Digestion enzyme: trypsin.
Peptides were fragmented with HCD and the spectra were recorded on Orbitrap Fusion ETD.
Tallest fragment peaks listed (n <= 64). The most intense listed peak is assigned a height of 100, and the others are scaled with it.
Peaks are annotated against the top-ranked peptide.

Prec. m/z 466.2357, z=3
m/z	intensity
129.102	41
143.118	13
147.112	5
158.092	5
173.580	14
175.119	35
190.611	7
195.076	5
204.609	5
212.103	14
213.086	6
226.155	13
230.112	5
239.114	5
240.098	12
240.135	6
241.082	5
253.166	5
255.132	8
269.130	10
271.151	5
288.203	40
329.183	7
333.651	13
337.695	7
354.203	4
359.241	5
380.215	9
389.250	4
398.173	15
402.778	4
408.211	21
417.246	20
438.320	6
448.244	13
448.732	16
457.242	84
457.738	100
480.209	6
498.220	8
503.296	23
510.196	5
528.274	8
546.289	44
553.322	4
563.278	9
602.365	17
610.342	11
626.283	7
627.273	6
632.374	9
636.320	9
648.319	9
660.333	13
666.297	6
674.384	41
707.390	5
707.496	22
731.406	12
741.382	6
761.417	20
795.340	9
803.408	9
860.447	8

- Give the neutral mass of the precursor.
  Neutral mass: 1395.685 Da; formula: (m/z − 1.00728) × 3.

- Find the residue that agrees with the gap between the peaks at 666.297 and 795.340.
  The interval measures 129.043 and matches glutamate (E), residue mass 129.043.

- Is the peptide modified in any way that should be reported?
  No, none.

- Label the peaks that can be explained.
  175.12 = y1; 288.20 = y2; 389.25 = y3; 503.30 = y4; 602.37 = y5; 731.41 = y6; 860.45 = y7; 271.15 = b2; 408.21 = b3; 204.61 = b3^2; 269.13 = b4^2; 666.30 = b5; 333.65 = b5^2; 795.34 = b6; 398.17 = b6^2; 158.09 = y1-NH3; 380.22 = a3; 329.18 = int. NTL; 510.20 = int. NHEE

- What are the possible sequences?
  {"RNHEEEVNTLR": "99%"}

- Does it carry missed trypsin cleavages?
  1, after R1.